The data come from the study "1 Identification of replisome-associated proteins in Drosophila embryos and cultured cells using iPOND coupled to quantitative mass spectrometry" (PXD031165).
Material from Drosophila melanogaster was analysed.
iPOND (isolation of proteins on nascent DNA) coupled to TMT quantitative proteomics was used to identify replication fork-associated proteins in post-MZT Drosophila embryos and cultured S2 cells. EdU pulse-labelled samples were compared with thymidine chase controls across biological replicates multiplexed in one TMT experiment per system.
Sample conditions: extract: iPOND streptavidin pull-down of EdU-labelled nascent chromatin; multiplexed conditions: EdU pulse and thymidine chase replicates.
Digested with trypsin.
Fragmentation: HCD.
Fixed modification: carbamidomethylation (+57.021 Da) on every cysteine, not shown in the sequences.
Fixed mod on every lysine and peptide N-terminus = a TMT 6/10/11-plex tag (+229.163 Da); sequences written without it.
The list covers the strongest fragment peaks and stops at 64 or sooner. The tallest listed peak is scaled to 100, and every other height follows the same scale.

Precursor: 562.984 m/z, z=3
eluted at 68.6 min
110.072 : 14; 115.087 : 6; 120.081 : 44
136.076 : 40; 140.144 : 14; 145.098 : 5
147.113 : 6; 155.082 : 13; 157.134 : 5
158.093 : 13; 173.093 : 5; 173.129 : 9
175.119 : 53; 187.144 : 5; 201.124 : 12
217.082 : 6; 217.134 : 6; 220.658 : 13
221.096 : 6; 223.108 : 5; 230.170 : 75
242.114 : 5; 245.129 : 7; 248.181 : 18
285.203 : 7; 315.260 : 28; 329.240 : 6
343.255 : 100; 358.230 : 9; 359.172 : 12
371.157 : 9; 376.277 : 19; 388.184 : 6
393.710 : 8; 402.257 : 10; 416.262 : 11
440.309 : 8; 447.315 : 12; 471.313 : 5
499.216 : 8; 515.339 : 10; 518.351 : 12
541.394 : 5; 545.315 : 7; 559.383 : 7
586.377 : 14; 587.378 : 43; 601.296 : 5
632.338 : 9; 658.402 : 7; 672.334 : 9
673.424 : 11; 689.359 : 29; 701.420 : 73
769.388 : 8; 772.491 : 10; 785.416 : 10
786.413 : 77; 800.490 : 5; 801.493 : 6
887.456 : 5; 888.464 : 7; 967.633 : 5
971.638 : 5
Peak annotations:
120.081  Imm-F
155.082  internal PG
158.093  y(1)-NH3+
173.129  internal VT-CO
175.119  y(1)+
201.124  internal VT
217.082  internal SE
217.134  internal PF-CO
230.170  cleaved tag
242.114  internal PGS
245.129  internal PF
315.260  a(1)+
343.255  b(1)+
359.172  internal PFN
371.157  internal PGSE
393.710  y(7)++
416.262  y(3)+
440.309  b(2)+
499.216  internal PGSEQ
559.383  a(3)+
587.378  b(3)+
632.338  y(5)+
672.334  y(6)-NH3+
673.424  a(4)+
689.359  y(6)+
701.420  b(4)+
769.388  y(7)-NH3+
772.491  a(5)+
786.413  y(7)+
800.490  b(5)+
887.456  y(8)+
Interpretation: IPFNVTPGSEQIR
P(correct): 99%
PTMs: only the fixed ones | Molecular formula: C73[13C]4H124N19[15N]O22 | Share of listed intensity explained: 70% | From protein: Aconitate hydratase, mitochondrial (mAcon1, Q9VIE8) | Residues: 420-432 | Neutral mass: 1685.930 Da